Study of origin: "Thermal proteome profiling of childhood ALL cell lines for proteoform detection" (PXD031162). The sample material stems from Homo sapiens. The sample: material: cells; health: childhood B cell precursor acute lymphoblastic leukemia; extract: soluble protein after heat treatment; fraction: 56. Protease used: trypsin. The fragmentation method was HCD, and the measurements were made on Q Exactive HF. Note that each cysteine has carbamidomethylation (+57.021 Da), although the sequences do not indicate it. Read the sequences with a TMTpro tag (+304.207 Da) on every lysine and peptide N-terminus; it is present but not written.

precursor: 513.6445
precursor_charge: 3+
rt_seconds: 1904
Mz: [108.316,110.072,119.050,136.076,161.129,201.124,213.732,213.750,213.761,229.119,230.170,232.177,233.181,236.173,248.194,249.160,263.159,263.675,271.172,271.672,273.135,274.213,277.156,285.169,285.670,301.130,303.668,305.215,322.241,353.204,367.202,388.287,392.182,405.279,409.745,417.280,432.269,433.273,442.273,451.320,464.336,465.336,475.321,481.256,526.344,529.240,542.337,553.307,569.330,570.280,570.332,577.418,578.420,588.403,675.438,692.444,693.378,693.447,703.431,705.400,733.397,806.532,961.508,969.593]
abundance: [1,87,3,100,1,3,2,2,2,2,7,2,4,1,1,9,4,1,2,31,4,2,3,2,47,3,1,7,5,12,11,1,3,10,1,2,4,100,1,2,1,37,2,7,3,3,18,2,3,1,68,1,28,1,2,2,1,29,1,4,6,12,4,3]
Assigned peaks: nothing assigned
Candidate: none found